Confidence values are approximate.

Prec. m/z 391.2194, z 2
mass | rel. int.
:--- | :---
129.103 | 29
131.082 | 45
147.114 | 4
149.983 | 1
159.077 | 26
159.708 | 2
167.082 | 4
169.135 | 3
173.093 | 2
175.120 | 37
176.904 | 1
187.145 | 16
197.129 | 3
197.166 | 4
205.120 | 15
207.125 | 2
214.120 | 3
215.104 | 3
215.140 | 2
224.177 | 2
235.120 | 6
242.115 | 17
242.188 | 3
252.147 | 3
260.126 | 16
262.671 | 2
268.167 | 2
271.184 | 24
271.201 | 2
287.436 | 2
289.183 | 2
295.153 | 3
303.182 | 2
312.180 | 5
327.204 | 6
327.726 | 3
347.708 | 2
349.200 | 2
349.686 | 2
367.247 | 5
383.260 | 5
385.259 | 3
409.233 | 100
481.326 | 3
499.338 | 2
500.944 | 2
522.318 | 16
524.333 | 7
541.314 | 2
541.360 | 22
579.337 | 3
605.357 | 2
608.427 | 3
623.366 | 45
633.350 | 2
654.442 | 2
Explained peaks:
a2 131.082
b2 159.077
int. AT 173.093
y1 175.120
int. TL-CO 187.145
int. TL-H2O 197.129
int. PH-CO 207.125
int. TL 215.140
int. PH 235.120
b3-H2O 242.115
b3 260.126
y2-NH3 295.153
y5-H2O 2+ 303.182
y2 312.180
y6 2+ 347.708
y3 409.233
y4 522.318
y5-H2O 605.357
y5 623.366
Possible identities:
1) SATLPHR, near certain, 99%
Mods: none
Calculated mass: 780.4242 Da
Mass error: +0.0 ppm
Explained intensity: 65%
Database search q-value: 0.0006
From protein: Protein enabled (LOC113505047, A0A7E5WRE6)
Position in protein: 452-458
Species: Trichoplusia ni
Precursor neutral mass: 780.424 Da
Order taken from the database: none

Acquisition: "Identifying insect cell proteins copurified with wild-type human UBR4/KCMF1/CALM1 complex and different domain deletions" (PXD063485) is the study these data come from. Source organism: Trichoplusia ni. The sample: strain: High Five cells; material: purified recombinant human UBR4/KCMF1/CALM1 complex with copurified insect proteins; extract: HisTrap affinity and size-exclusion purification. The peptides come from proteins digested with trypsin. MS instrument: Orbitrap Exploris 480 | fragmentation: HCD.